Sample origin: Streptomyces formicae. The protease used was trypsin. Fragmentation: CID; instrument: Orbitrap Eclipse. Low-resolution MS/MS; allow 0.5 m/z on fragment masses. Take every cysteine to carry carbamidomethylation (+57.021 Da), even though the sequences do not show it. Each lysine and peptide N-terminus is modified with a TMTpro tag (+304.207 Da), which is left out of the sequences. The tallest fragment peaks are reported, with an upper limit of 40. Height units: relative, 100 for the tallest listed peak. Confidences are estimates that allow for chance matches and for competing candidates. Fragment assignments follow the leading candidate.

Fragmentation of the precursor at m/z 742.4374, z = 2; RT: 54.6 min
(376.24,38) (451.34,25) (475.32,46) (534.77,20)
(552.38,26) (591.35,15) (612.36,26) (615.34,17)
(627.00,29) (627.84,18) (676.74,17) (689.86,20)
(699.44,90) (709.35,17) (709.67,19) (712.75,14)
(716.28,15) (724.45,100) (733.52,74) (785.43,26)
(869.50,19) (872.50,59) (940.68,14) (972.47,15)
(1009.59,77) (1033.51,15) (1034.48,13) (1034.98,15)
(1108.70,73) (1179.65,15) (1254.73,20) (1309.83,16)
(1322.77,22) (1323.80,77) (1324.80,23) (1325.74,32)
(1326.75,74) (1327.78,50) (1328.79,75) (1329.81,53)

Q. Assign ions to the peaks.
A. 615.34 y7; 785.43 y9; 872.50 y10; 1009.59 y11; 1108.70 y12; 376.24 b1; 475.32 b2; 612.36 b3; 699.44 b4; 869.50 b6; 940.68 b7; 534.77 b9^2+; 591.35 b10^2+; 627.00 b11^2+; 1309.83 b12; 733.52 p-H2O^2+

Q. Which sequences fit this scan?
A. {"AVHSGIAGALAGR": "confident"}

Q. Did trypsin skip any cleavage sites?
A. Zero missed sites.